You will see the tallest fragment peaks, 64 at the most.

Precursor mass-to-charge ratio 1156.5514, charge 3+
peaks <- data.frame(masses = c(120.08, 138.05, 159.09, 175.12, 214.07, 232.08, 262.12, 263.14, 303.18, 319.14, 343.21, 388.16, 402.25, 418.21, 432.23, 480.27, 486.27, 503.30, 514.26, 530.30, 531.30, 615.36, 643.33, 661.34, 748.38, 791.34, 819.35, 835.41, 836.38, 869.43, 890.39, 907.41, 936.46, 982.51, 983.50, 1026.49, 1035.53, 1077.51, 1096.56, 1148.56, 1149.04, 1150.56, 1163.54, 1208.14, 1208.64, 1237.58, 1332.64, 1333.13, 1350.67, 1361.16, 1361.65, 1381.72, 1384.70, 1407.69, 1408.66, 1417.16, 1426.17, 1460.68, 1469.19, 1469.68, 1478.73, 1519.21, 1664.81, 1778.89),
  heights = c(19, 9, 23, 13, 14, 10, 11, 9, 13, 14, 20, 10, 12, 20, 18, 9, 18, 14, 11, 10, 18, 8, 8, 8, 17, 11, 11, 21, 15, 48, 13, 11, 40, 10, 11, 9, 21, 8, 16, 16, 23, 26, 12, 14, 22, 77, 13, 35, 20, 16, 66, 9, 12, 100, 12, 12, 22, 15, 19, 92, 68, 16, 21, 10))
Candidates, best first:
1) IGFNVSEGPEIEDDWHNFTALNLPEYHPAR, probability 90%
Molecular formula: C157H223N41O49
Calculated monoisotopic mass: 3466.6218 Da
Mass error: +3.0 ppm
Cleavages seen: 13 of 29
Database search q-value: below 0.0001
Order not shown by the fragments: I1-N4, S6-E7, P9-D14, W15-F18, T19-L21, P24-E25, P28-A29
Peak identities:
mz,ion
869.43,y7
1333.13,y22^2 M+1
1150.56,prec-H2O^3
159.09,imm W
343.21,y3
418.21,int GFNV
120.08,imm F
1469.19,y25^2
531.30,b5
432.23,b4
1096.56,y9
1361.16,y23^2
1460.68,y25-NH3^2
503.30,a5
319.14,int GFN
1332.64,y22^2
175.12,y1
1417.16,y24-NH3^2
514.26,b5-NH3
983.50,y16^2
982.51,y8
1381.72,y12
480.27,y4
643.33,y5
Further peaks fit a co-eluting peptide: VYWSNWAGLSDVTSSMQVQR (2+, m/z 1157.55): b2 263.14, y2 303.18, y3 402.25, y5 661.34, y6 748.38, y7 835.41, b6 836.38, b7 907.41, y8 936.46, y9 1035.53, y11 1237.58, y12 1350.67, y13 1407.69, y14 1478.73, y15 1664.81

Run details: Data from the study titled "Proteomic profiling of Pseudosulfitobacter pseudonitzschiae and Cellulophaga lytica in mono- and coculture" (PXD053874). Organisms in this study: Cellulophaga lytica and Pseudosulfitobacter pseudonitzschiae. The sample: material: cells from agar colonies; medium: RMAR agar (1.2% agar). Protein cleavage by trypsin. The fragmentation method was HCD, and the measurements were made on Orbitrap Exploris 480.